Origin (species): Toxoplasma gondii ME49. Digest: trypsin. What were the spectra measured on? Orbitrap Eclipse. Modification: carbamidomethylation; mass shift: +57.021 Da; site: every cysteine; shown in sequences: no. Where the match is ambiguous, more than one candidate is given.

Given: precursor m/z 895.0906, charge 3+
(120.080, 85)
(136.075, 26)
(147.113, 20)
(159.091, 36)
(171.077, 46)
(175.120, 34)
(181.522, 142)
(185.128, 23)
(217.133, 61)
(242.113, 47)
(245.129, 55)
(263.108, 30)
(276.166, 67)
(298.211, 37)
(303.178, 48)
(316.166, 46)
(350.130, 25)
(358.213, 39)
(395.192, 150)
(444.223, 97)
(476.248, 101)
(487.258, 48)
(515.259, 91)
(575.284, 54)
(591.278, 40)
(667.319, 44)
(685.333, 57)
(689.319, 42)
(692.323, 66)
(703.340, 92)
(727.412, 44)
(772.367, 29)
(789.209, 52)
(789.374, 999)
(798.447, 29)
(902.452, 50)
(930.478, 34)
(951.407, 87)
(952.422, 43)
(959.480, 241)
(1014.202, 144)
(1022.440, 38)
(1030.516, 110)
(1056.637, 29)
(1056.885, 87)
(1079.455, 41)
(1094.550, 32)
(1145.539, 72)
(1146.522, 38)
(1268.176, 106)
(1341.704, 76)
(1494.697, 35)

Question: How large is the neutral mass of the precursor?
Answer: 2682.250 Da, which is the difference m/z − 1.00728 multiplied by 3.

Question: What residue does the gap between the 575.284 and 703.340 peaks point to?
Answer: The peaks are 128.056 apart, matching glutamine (Q) with residue mass 128.059.

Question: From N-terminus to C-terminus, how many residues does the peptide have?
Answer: 25 amino acid residues.

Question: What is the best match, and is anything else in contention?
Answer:
1) STAPFAQPFLESDFDAGLPTDAETR - high, 99%

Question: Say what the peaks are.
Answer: {"120.080": "immonium F", "171.077": "b2-18", "175.120": "y1", "217.133": "internal PF-28", "242.113": "b3-18", "245.129": "internal PF", "276.166": "y2", "316.166": "internal APF", "358.213": "internal PFL", "395.192": "y7(2+)", "444.223": "internal PFAQ", "476.248": "y4", "487.258": "internal PFLE", "575.284": "b6", "591.278": "y5", "685.333": "b7-18", "689.319": "internal PFLESD", "692.323": "y6", "703.340": "b7", "789.374": "y7", "902.452": "y8", "959.480": "y9", "1030.516": "y10", "1145.539": "y11"}

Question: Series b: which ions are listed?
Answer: b6 and b7.

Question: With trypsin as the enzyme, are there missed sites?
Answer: Missed cleavages: none.

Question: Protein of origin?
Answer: Transmembrane protein (TGME49_311210, S8EUS1), residues 475 to 499.

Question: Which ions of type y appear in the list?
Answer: y1, y2, y4, y5, y6, y7, y8, y9, y10 and y11.